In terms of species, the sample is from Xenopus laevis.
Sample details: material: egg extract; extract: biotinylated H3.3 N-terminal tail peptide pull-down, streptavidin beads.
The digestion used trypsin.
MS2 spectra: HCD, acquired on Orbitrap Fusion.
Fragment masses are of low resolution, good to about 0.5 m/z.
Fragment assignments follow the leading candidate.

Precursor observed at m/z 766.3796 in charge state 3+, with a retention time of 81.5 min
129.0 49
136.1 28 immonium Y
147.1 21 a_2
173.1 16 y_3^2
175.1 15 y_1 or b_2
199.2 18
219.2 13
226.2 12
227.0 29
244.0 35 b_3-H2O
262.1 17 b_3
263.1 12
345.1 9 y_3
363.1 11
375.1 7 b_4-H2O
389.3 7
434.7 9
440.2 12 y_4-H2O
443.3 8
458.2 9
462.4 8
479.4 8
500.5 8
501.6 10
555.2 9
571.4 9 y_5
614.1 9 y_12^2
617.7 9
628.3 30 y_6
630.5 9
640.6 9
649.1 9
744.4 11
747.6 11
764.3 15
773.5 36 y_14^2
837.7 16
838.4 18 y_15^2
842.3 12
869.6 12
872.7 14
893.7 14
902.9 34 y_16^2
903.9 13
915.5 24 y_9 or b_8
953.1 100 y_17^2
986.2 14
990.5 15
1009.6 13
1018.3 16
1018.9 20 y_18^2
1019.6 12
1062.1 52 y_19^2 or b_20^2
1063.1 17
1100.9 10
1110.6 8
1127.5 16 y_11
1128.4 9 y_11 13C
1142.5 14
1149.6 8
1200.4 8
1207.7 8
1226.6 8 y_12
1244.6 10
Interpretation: SSSMTEEYRVPDGMVGLIIGR, almost certain, 99%
Theoretical neutral mass: 2296.1192 Da | Precursor error: -0.9 ppm | Intensity explained: 50% | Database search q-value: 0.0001 | Precursor neutral mass: 2296.117 Da